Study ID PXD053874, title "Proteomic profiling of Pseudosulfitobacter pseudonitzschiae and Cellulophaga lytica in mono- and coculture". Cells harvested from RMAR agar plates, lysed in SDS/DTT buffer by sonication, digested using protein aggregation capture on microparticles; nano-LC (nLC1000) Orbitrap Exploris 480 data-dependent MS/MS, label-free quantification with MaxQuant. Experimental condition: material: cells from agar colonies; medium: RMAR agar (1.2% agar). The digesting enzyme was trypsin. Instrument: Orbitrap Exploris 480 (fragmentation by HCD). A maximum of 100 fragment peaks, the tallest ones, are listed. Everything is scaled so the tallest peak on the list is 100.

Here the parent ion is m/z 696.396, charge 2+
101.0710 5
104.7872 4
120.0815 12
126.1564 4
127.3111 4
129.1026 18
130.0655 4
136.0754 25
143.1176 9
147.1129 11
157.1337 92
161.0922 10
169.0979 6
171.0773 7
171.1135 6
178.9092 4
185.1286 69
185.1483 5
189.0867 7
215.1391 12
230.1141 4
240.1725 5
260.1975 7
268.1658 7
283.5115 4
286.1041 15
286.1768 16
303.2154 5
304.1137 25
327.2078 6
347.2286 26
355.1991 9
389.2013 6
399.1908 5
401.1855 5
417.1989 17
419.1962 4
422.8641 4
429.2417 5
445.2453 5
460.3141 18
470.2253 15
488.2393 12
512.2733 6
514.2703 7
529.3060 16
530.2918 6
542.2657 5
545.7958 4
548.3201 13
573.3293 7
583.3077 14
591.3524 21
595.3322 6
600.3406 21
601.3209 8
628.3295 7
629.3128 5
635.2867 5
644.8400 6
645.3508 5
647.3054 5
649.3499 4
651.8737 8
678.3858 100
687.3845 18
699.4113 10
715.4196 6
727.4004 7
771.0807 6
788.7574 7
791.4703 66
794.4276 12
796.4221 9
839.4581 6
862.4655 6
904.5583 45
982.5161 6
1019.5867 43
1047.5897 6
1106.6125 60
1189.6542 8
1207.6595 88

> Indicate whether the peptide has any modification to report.
Modifications to report: none.

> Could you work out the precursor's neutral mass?
That works out to 1390.777 Da: (m/z − 1.00728) × 2.

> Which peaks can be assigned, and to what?
y6: 678.39
a2: 157.13
y11: 1207.66
b2: 185.13
y7: 791.47
y10: 1106.61
y8: 904.56
y9: 1019.59
y3: 347.23
internal-TSD: 304.11
y5: 591.35
y4: 460.31
y1-H2O: 129.10
precursor-H2O++: 687.38
internal-LTSD: 417.20
b3: 286.18
internal-TSD-H2O: 286.10
b5-H2O: 470.23
b6-H2O: 583.31
internal-LT: 215.14
b5: 488.24
y1: 147.11
internal-TS-CO: 161.09
b4-H2O: 355.20
y12-H2O++: 651.87
y11-H2O: 1189.65
b6: 601.32
b3-H2O: 268.17
internal-TS-H2O: 171.08
y2: 260.20
internal-TS: 189.09
y11-H2O++: 595.33
internal-LISM: 445.25
internal-SMLS: 419.20

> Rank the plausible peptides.
ALTSDLISMLSLK [confident, 99%]